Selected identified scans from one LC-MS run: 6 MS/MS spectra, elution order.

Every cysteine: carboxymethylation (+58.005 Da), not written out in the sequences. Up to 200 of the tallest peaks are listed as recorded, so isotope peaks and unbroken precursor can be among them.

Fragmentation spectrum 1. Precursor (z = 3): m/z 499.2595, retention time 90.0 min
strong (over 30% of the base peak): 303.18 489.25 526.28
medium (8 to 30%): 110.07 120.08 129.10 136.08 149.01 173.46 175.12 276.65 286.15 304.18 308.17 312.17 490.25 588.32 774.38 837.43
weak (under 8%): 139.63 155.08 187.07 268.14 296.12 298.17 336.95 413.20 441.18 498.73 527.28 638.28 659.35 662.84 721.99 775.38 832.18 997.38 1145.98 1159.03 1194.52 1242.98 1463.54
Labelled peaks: 303.18 -> y2+; 489.25 -> y4+; 526.28 -> b5+; 175.12 -> y1+; 312.17 -> b6++; 774.38 -> y7+; 308.17 -> b3+; 588.32 -> y5+; 120.08 -> Imm-F; 837.43 -> b8+; 490.25 -> y4+ M+1; 286.15 -> y2-NH3+; 110.07 -> Imm-H; 304.18 -> y2+ M+1; 413.20 -> internal GHFA; 527.28 -> b5+ M+1; 659.35 -> y6+; 187.07 -> internal DA
Peptide matches:
1. LGHFAPVDAVADQR (confidence 99%)
Modified residues: none | Explained intensity: 66% | Bonds covered: 9 of 13 | Measured neutral mass: 1494.757 Da

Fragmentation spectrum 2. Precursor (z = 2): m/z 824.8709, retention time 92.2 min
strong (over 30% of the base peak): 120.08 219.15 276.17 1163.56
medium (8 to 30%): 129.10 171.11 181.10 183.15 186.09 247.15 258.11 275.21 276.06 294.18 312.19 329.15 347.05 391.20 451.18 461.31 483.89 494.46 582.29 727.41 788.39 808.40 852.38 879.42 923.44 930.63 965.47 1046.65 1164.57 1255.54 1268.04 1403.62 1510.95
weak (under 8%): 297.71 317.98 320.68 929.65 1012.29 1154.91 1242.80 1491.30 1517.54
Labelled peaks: 120.08 -> Imm-F; 219.15 -> a2+; 247.15 -> b2+; 1255.54 -> y11+; 808.40 -> y7+; 129.10 -> y1-H2O+; 461.31 -> y4+; 879.42 -> y8+; 275.21 -> y2+
Peptide matches:
1. VFFTCNACGESVKK (confidence 90%)
Modified residues: only the fixed ones | Explained intensity: 26% | Bonds covered: 6 of 13 | Measured neutral mass: 1647.727 Da

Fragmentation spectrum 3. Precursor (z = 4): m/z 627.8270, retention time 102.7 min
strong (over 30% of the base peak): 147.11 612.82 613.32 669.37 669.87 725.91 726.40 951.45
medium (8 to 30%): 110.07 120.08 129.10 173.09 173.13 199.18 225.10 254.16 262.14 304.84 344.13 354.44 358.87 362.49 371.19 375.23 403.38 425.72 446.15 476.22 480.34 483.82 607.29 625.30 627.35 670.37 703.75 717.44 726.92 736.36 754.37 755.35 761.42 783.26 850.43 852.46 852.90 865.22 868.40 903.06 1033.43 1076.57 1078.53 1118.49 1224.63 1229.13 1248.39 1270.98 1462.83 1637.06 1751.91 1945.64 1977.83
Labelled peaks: 612.82 -> y11++; 613.32 -> y11++ M+1; 725.91 -> y13++; 669.87 -> y12++ M+1; 669.37 -> y12++; 147.11 -> y1+; 129.10 -> y1-H2O+; 868.40 -> b8-H2O+; 262.14 -> y2+; 761.42 -> y14++; 670.37 -> y12++ M+2; 1224.63 -> y11+; 375.23 -> y3+; 607.29 -> b6-H2O+; 120.08 -> Imm-F; 173.09 -> a2+; 625.30 -> b6+; 110.07 -> Imm-H
Peptide matches:
1. EALSHSFNTAIIPRPEGNAQLDK (confidence 90%)
Modified residues: none | Explained intensity: 44% | Bonds covered: 8 of 22 | Measured neutral mass: 2507.279 Da

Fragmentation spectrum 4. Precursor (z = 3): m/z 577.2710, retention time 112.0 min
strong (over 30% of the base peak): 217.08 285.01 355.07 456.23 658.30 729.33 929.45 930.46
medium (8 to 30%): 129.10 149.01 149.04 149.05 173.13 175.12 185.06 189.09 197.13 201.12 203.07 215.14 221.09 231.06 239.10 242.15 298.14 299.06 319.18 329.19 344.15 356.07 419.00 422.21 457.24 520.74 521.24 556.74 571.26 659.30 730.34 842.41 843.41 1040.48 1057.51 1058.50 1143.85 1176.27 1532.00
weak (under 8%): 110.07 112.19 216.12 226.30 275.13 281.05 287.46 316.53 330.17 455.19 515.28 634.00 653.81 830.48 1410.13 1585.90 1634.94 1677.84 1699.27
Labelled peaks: 929.45 -> y9+; 729.33 -> y7+; 456.23 -> y4+; 217.08 -> internal SE; 658.30 -> y6+; 930.46 -> y9+ M+1; 842.41 -> y8+; 231.06 -> b2+; 520.74 -> y10-NH3++; 203.07 -> a2+; 1057.51 -> y10+; 457.24 -> y4+ M+1; 201.12 -> internal IS; 1040.48 -> y10-NH3+; 843.41 -> y8+ M+1; 242.15 -> internal IQ; 521.24 -> y10-NH3++ M+1; 571.26 -> y5+; 175.12 -> y1+; 344.15 -> b3+; 173.13 -> internal IS-CO; 659.30 -> y6+ M+1; 329.19 -> internal IQS; 319.18 -> y3+; 189.09 -> internal SE-CO; 330.17 -> internal ISE; 110.07 -> Imm-H
Peptide matches:
1. DDISEIQSLASDHSGR (confidence 99%)
Modified residues: none | Explained intensity: 53% | Bonds covered: 11 of 15 | Measured neutral mass: 1728.791 Da

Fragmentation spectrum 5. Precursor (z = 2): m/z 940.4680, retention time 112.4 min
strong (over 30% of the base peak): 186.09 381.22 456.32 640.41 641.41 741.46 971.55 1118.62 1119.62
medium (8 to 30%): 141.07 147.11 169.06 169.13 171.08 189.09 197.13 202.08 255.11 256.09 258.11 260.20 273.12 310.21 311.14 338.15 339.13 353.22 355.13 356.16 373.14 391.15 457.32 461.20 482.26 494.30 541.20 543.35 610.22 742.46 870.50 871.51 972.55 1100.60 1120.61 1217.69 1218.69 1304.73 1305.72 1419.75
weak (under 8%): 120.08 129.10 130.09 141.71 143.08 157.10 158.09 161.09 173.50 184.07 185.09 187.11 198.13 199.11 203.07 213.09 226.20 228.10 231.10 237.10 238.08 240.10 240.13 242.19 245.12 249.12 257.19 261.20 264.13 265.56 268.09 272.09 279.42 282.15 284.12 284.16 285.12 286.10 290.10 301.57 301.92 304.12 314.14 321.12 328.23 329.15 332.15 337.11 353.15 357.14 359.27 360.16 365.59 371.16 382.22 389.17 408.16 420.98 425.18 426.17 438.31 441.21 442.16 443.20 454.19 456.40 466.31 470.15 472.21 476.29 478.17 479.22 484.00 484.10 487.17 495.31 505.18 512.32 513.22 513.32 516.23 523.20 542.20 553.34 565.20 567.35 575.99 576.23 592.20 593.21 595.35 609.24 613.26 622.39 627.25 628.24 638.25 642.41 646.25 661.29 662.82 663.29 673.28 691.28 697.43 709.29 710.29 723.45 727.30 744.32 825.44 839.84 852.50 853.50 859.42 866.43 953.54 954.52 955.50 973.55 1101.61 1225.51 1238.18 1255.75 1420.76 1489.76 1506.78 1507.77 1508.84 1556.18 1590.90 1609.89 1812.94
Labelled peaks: 640.41 -> y6+; 456.32 -> y4+; 1118.62 -> y10+; 971.55 -> y9+; 741.46 -> y7+; 1119.62 -> y10+ M+1; 186.09 -> b2+; 641.41 -> y6+ M+1; 381.22 -> internal PSPV; 972.55 -> y9+ M+1; 260.20 -> y2+; 870.50 -> y8+; 255.11 -> b3-H2O+; 273.12 -> b3+; 457.32 -> y4+ M+1; 494.30 -> internal PSPVL; 197.13 -> internal PV; 742.46 -> y7+ M+1; 310.21 -> internal PVL; 1304.73 -> y12+; 169.06 -> b2-NH3+; 1120.61 -> y10+ M+2; 1217.69 -> y11+; 169.13 -> internal PV-CO; 356.16 -> b4-H2O+; 189.09 -> internal ST; 147.11 -> y1+; 256.09 -> b3-NH3+; 171.08 -> internal ST-H2O; 543.35 -> y5+; 391.15 -> internal STSD; 1100.60 -> y10-H2O+; 1218.69 -> y11+ M+1; 202.08 -> internal NS; 871.51 -> y8+ M+1; 1419.75 -> y13+; 461.20 -> b5+; 622.39 -> y6-H2O+; 973.55 -> y9+ M+2; 1506.78 -> y14+; 264.13 -> internal PSP-H2O; 282.15 -> internal PSP; 479.22 -> internal FTET; 272.09 -> internal SDS-H2O; 290.10 -> internal SDS; 284.16 -> internal SPV; 723.45 -> y7-H2O+; 242.19 -> y2-H2O+; 286.10 -> internal TSD-H2O; 304.12 -> internal TSD; 129.10 -> y1-H2O+; 185.09 -> internal PS; 332.15 -> internal TET; 852.50 -> y8-H2O+; 203.07 -> internal SD; 1101.61 -> y10-H2O+ M+1; 357.14 -> b4-NH3+; 744.32 -> b8-H2O+; 853.50 -> y8-H2O+ M+1; 249.12 -> internal FT; 184.07 -> internal NS-H2O; 120.08 -> Imm-F; 382.22 -> internal PSPV M+1; 642.41 -> y6+ M+2; 231.10 -> internal TE; 1489.76 -> y14-NH3+; 187.11 -> internal SV; 158.09 -> a2+; 161.09 -> internal ST-CO; 1420.76 -> y13+ M+1; 130.09 -> y1-NH3+; 199.11 -> internal TP; 954.52 -> y9-NH3+; 314.14 -> internal TET-H2O; 953.54 -> y9-H2O+; 443.20 -> b5-H2O+; 495.31 -> internal PSPVL M+1; 245.12 -> a3+; 438.31 -> y4-H2O+; 646.25 -> b7-NH3+; 359.27 -> y3+; 576.23 -> b6+; 261.20 -> y2+ M+1; 213.09 -> internal TE-H2O; 157.10 -> internal PS-CO
Peptide matches:
1. ANSTSDSVFTETPSPVLK (confidence 99%)
Modified residues: none | Explained intensity: 70% | Bonds covered: 16 of 17 | Measured neutral mass: 1878.921 Da

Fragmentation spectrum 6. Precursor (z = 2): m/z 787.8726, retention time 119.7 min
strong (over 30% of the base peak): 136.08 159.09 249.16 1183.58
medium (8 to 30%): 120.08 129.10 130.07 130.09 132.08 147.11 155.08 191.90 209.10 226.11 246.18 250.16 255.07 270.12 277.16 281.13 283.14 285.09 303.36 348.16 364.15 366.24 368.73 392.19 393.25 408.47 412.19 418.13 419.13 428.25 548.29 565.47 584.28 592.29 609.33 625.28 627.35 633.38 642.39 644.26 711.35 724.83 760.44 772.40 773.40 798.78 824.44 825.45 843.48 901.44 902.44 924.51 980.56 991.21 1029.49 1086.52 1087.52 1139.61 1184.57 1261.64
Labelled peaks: 136.08 -> Imm-Y; 249.16 -> a2+; 1183.58 -> y10+; 1086.52 -> y9+; 412.19 -> internal PGQE; 283.14 -> internal PGQ; 147.11 -> y1+; 609.33 -> y5+; 1184.57 -> y10+ M+1; 772.40 -> y6+; 1087.52 -> y9+ M+1; 902.44 -> y7+ M+1; 130.09 -> y1-NH3+; 392.19 -> b3+; 901.44 -> y7+; 129.10 -> y1-H2O+; 592.29 -> y10++; 1029.49 -> y8+; 120.08 -> Imm-F; 393.25 -> y3+; 773.40 -> y6+ M+1; 277.16 -> b2+; 250.16 -> a2+ M+1; 155.08 -> internal PG; 246.18 -> y2+
Peptide matches:
1. LYDPGQEYSEFVK (confidence 99%)
Modified residues: none | Explained intensity: 51% | Bonds covered: 10 of 12 | Measured neutral mass: 1573.731 Da

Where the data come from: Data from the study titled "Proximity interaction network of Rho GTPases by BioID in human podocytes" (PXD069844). Organism: Homo sapiens. BioID proximity labelling in immortalized human podocytes with BirA-tagged RhoA, Rac1 and Cdc42 baits. Baits cover wild-type, nucleotide-free and constitutively active forms to map interactors of each nucleotide state. Conditions of this sample: material: immortalized podocytes, streptavidin pulldown; treatment: BioID bait Cdc42; genotype: nucleotide-free mutant. Proteins were digested with trypsin. Note that the instrument was Orbitrap Fusion.